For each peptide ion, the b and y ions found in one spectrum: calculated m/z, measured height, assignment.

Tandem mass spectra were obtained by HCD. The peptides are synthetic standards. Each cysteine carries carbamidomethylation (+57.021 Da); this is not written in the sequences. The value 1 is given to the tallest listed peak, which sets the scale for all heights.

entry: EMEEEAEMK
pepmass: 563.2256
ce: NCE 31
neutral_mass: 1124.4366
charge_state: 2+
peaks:
* 147.113 | 0.270 (y1)
* 261.090 | 0.160 (b2)
* 278.153 | 0.710 (y2)
* 390.133 | 0.050 (b3)
* 407.196 | 0.260 (y3)
* 478.233 | 0.670 (y4)
* 498.704 | 0.030 (y8++)
* 607.276 | 0.670 (y5)
* 736.318 | 0.820 (y6)
* 865.361 | 1.000 (y7)
* 996.401 | 0.090 (y8)
//

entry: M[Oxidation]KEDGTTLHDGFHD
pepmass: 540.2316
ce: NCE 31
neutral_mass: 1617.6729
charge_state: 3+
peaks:
* 271.104 | 0.518 (y2)
* 276.138 | 0.224 (b2)
* 364.143 | 1.000 (y6++)
* 405.180 | 0.153 (b3)
* 418.172 | 0.118 (y3)
* 420.685 | 0.200 (y7++)
* 471.209 | 0.247 (y8++)
* 475.194 | 0.400 (y4)
* 515.237 | 0.094 (b9++)
* 550.244 | 0.318 (y10++)
* 572.751 | 0.165 (b10++)
* 577.229 | 0.094 (b5)
* 590.221 | 0.765 (y5)
* 601.261 | 0.247 (b11++)
* 607.757 | 0.282 (y11++)
* 672.279 | 0.894 (y12++)
* 674.796 | 0.670 (b12++)
* 678.276 | 0.165 (b6)
* 727.279 | 0.977 (y6)
* 736.326 | 0.177 (y13++)
* 779.324 | 0.329 (b7)
* 840.363 | 0.212 (y7)
* 892.408 | 0.224 (b8)
* 941.411 | 0.129 (y8)
//

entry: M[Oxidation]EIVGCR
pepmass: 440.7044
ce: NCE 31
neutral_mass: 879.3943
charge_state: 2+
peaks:
* 175.119 | 0.100 (y1)
* 246.123 | 0.020 (y4++)
* 277.085 | 0.320 (b2)
* 335.150 | 0.030 (y2)
* 390.169 | 0.240 (b3)
* 392.171 | 0.580 (y3)
* 491.239 | 1.000 (y4)
* 604.324 | 0.670 (y5)
* 733.366 | 0.180 (y6)
//

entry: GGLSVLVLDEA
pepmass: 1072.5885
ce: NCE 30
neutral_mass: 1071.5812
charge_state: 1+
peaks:
* 219.098 | 0.091 (y2)
* 228.134 | 0.295 (b3)
* 315.166 | 0.364 (b4)
* 334.124 | 0.159 (y3)
* 414.235 | 0.750 (b5)
* 447.209 | 0.136 (y4)
* 527.319 | 1.000 (b6)
* 546.277 | 0.227 (y5)
* 626.387 | 0.477 (b7)
* 739.471 | 0.091 (b8)
//

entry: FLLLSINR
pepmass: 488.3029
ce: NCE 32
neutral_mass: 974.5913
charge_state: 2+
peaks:
* 175.119 | 0.080 (y1)
* 261.160 | 0.550 (b2)
* 289.162 | 0.030 (y2)
* 374.244 | 0.100 (b3)
* 402.246 | 0.060 (y3)
* 489.278 | 0.530 (y4)
* 602.362 | 0.640 (y5)
* 715.446 | 1.000 (y6)
* 828.530 | 0.090 (y7)
//

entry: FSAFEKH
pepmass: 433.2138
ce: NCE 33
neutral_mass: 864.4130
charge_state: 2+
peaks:
* 156.077 | 1.000 (y1)
* 235.108 | 0.220 (b2)
* 280.645 | 0.090 (y4++)
* 284.172 | 0.310 (y2)
* 306.145 | 0.190 (b3)
* 316.164 | 0.130 (y5++)
* 359.680 | 0.150 (y6++)
* 413.214 | 0.170 (y3)
* 560.283 | 0.310 (y4)
* 631.320 | 0.340 (y5)
* 718.352 | 0.420 (y6)
//

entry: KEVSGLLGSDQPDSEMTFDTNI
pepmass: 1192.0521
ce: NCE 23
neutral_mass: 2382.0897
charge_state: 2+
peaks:
* 246.145 | 0.160 (y2)
* 347.193 | 0.200 (y3)
* 357.213 | 0.220 (b3)
* 444.245 | 0.080 (b4)
* 462.219 | 0.220 (y4)
* 609.288 | 0.270 (y5)
* 614.351 | 0.400 (b6)
* 710.336 | 0.250 (y6)
* 727.435 | 0.830 (b7)
* 771.868 | 0.090 (b15++)
* 784.456 | 0.130 (b8)
* 837.388 | 0.050 (b16++)
* 841.376 | 0.190 (y7)
* 871.488 | 0.170 (b9)
* 887.912 | 0.200 (b17++)
* 961.446 | 0.230 (b18++)
* 970.419 | 0.060 (y8)
* 986.515 | 0.320 (b10)
* 1018.959 | 0.480 (b19++)
* 1057.451 | 0.100 (y9)
* 1069.483 | 0.600 (b20++)
* 1114.574 | 1.000 (b11)
* 1126.505 | 0.510 (b21++)
* 1269.530 | 0.470 (y11)
* 1326.654 | 0.080 (b13)
* 1542.728 | 0.060 (b15)
//

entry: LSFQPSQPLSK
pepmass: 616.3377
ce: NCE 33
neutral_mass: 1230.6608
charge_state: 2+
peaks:
* 147.113 | 0.040 (y1)
* 201.123 | 0.110 (b2)
* 234.145 | 0.110 (y2)
* 347.229 | 0.030 (y3)
* 348.192 | 0.020 (b3)
* 378.716 | 0.060 (y7++)
* 444.282 | 0.600 (y4)
* 476.250 | 0.020 (b4)
* 572.340 | 0.030 (y5)
* 659.372 | 0.080 (y6)
* 756.425 | 1.000 (y7)
* 884.484 | 0.040 (y8)
* 1031.552 | 0.040 (y9)
* 1118.584 | 0.040 (y10)
//

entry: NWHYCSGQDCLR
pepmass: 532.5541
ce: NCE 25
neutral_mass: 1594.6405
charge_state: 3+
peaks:
* 175.119 | 0.130 (y1)
* 282.134 | 0.050 (y4++)
* 288.203 | 0.080 (y2)
* 301.130 | 0.050 (b2)
* 346.163 | 0.100 (y5++)
* 374.674 | 0.030 (y6++)
* 381.145 | 0.030 (b5++)
* 438.188 | 0.120 (b3)
* 448.234 | 0.260 (y3)
* 453.172 | 0.080 (b7++)
* 498.205 | 0.030 (y8++)
* 517.201 | 0.050 (b8++)
* 563.261 | 1.000 (y4)
* 601.252 | 0.080 (b4)
* 648.266 | 0.140 (y10++)
* 691.319 | 0.380 (y5)
* 741.306 | 0.150 (y11++)
* 748.341 | 0.210 (y6)
* 761.282 | 0.130 (b5)
* 835.373 | 0.180 (y7)
* 848.314 | 0.090 (b6)
* 905.336 | 0.150 (b7)
//

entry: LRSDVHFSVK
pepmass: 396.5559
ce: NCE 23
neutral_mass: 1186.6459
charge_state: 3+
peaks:
* 147.113 | 0.160 (y1)
* 246.181 | 0.030 (y2)
* 309.174 | 0.210 (y5++)
* 333.213 | 0.060 (y3)
* 354.693 | 0.270 (b6++)
* 358.708 | 0.710 (y6++)
* 428.227 | 0.140 (b7++)
* 459.738 | 0.020 (y8++)
* 471.743 | 0.370 (b8++)
* 472.251 | 1.000 (b4)
* 480.282 | 0.360 (y4)
* 521.277 | 0.100 (b9++)
* 571.320 | 0.280 (b5)
* 617.341 | 0.070 (y5)
* 708.379 | 0.060 (b6)
//

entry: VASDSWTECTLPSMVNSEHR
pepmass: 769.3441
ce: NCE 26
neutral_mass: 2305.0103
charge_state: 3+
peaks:
* 171.113 | 0.370 (b2)
* 175.119 | 0.060 (y1)
* 258.145 | 0.080 (b3)
* 312.178 | 0.050 (y2)
* 373.172 | 0.090 (b4)
* 436.706 | 0.010 (y7++)
* 460.204 | 0.070 (b5)
* 528.253 | 0.060 (y4)
* 528.748 | 0.620 (y9++)
* 585.290 | 0.090 (y10++)
* 635.814 | 0.050 (y11++)
* 642.295 | 0.160 (y5)
* 646.283 | 0.090 (b6)
* 715.829 | 0.160 (y12++)
* 741.364 | 0.140 (y6)
* 780.351 | 0.170 (y13++)
* 830.875 | 0.530 (y14++)
* 872.404 | 0.060 (y7)
* 923.914 | 0.290 (y15++)
* 959.436 | 0.110 (y8)
* 967.430 | 0.240 (y16++)
* 1024.944 | 0.160 (y17++)
* 1056.489 | 1.000 (y9)
* 1068.460 | 0.660 (y18++)
* 1103.978 | 0.160 (y19++)
* 1137.452 | 0.050 (b10)
* 1169.573 | 0.060 (y10)
* 1250.536 | 0.020 (b11)
* 1270.621 | 0.020 (y11)
//

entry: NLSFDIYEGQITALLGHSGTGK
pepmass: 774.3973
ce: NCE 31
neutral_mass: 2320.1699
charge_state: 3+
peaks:
* 147.113 | 0.090 (y1)
* 204.134 | 0.070 (y2)
* 225.121 | 0.020 (y5++)
* 228.134 | 1.000 (b2)
* 305.182 | 0.030 (y3)
* 315.166 | 0.190 (b3)
* 362.203 | 0.130 (y4)
* 449.235 | 0.270 (y5)
* 521.288 | 0.040 (y11++)
* 577.262 | 0.080 (b5)
* 577.830 | 0.020 (y12++)
* 586.294 | 0.210 (y6)
* 641.859 | 0.020 (y13++)
* 643.316 | 0.720 (y7)
* 670.370 | 0.180 (y14++)
* 690.346 | 0.060 (b6)
* 734.891 | 0.190 (y15++)
* 756.400 | 0.500 (y8)
* 816.423 | 0.460 (y16++)
* 853.409 | 0.050 (b7)
* 869.484 | 0.340 (y9)
* 872.965 | 0.180 (y17++)
* 930.479 | 0.170 (y18++)
* 940.521 | 0.360 (y10)
* 1004.013 | 0.140 (y19++)
* 1041.569 | 0.810 (y11)
* 1047.529 | 0.350 (y20++)
* 1154.653 | 0.340 (y12)
* 1282.711 | 0.070 (y13)
* 1339.733 | 0.390 (y14)
* 1468.775 | 0.200 (y15)
* 1631.839 | 0.130 (y16)
* 1678.869 | 0.020 (b15)
//

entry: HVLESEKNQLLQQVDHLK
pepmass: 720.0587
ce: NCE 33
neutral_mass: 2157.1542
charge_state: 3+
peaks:
* 147.113 | 0.300 (y1)
* 237.135 | 1.000 (b2)
* 240.134 | 0.130 (b4++)
* 260.197 | 0.190 (y2)
* 350.219 | 0.120 (b3)
* 397.256 | 0.340 (y3)
* 469.241 | 0.070 (b8++)
* 479.261 | 0.700 (b4)
* 512.283 | 0.220 (y4)
* 533.270 | 0.150 (b9++)
* 566.293 | 0.080 (b5)
* 589.812 | 0.120 (b10++)
* 611.351 | 0.140 (y5)
* 695.336 | 0.200 (b6)
* 710.383 | 0.160 (b12++)
* 739.410 | 0.180 (y6)
* 823.431 | 0.150 (b7)
* 867.468 | 0.240 (y7)
* 881.460 | 0.100 (b15++)
* 937.474 | 0.070 (b8)
* 961.521 | 0.190 (y16++)
* 980.552 | 0.410 (y8)
* 1093.636 | 0.150 (y9)
* 1178.616 | 0.050 (b10)
* 1221.695 | 0.070 (y10)
* 1335.738 | 0.070 (y11)
* 1463.833 | 0.050 (y12)
//

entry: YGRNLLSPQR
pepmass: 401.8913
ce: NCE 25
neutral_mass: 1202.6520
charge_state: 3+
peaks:
* 175.119 | 0.080 (y1)
* 200.619 | 0.190 (y3++)
* 244.135 | 0.080 (y4++)
* 302.664 | 0.060 (b5++)
* 303.178 | 0.050 (y2)
* 359.206 | 0.020 (b6++)
* 400.230 | 0.680 (y3)
* 402.722 | 0.100 (b7++)
* 487.262 | 1.000 (y4)
* 491.236 | 0.070 (b4)
* 520.802 | 0.240 (y9++)
* 600.346 | 0.100 (y5)
* 604.320 | 0.370 (b5)
* 717.404 | 0.110 (b6)
* 804.436 | 0.040 (b7)
//